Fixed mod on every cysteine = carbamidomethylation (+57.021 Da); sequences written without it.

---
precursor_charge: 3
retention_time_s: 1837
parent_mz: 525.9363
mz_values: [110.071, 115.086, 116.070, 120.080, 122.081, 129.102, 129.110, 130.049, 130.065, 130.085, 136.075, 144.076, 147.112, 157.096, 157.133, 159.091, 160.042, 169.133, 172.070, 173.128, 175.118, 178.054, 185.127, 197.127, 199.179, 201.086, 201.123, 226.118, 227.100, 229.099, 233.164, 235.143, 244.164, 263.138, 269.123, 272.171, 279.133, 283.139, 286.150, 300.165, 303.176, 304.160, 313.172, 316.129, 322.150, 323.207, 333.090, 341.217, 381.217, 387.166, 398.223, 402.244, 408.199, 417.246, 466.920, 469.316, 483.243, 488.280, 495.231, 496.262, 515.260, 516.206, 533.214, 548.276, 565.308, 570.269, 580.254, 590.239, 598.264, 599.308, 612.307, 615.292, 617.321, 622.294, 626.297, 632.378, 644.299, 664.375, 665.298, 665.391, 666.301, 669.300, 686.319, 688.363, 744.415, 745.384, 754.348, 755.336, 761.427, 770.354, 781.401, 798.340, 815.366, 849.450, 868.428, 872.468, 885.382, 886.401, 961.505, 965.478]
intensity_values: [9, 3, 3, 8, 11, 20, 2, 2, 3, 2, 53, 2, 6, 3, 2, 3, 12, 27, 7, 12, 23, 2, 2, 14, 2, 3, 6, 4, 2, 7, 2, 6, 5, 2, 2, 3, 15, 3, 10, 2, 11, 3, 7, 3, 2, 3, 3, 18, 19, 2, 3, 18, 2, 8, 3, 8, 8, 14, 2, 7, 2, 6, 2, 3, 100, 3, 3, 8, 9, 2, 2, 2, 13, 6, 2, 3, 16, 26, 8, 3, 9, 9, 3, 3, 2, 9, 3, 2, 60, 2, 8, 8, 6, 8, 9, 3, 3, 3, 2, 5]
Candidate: [+43.0058]-QKWEAEPVYVQR (prob. 0.80)
Peak assignments: 565.308 is y(4); 761.427 is y(6); 136.075 is immonium Y; 169.133 is internal-PV-CO; 664.375 is y(5); 175.118 is y(1); 381.217 is y(6)++; 402.244 is y(3); 197.127 is internal-PV; 303.176 is y(2); 286.150 is y(2)-NH3; 669.300 is b(5)-NH3; 598.264 is b(4)-NH3; 798.340 is b(6)-NH3; 172.070 is b(1); 235.143 is internal-VY-CO; 815.366 is b(6); 516.206 is internal-WEAE; 548.276 is y(4)-NH3; 686.319 is b(5); 272.171 is a(2); 316.129 is internal-WE; 283.139 is b(2)-NH3; 201.086 is internal-EA; 159.091 is immonium W; 144.076 is a(1); 300.165 is b(2); 263.138 is internal-VY; 515.260 is internal-KWEA; 961.505 is y(8); 387.166 is internal-WEA; 615.292 is b(4); 227.100 is internal-EP

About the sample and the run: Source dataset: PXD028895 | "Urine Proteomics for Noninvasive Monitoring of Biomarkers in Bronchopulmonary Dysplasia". The sample is from Homo sapiens. Sample conditions: material: urine; time: within 72 hours of birth; extract: MStern Blotting tryptic digest. The protease used was trypsin. Peptides were fragmented with HCD and the spectra were recorded on Q Exactive.